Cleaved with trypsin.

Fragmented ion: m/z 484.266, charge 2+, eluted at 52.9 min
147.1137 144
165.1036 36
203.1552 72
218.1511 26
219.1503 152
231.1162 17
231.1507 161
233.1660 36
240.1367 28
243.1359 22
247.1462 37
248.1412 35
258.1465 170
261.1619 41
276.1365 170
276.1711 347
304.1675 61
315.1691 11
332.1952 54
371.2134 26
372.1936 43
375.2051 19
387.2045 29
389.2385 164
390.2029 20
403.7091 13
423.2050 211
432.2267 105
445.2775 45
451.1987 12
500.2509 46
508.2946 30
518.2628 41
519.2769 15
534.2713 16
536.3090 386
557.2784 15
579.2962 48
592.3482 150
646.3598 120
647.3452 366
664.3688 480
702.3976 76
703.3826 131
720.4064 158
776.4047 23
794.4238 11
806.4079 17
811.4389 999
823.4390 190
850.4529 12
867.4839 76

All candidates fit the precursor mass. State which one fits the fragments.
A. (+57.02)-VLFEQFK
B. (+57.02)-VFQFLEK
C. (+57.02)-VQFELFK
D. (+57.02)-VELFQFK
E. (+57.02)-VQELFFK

B
Matching b and y ions: 2 for A, 8 for B, 4 for C, 2 for D and 2 for E.

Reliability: probable, 85%
Peaks accounted for:
y1 147.1137
int FL-CO 233.1660
int LE 243.1359
int FQ-CO 248.1412
y2-H2O 258.1465
int FL 261.1619
int FQ 276.1365
a2 276.1711
b2 304.1675
int FLE-H2O 372.1936
y3 389.2385
int FLE 390.2029
int FQF 423.2050
b3 432.2267
int QFLE 518.2628
y4 536.3090
b4 579.2962
y5-H2O 646.3598
y5-NH3 647.3452
y5 664.3688
y6 811.4389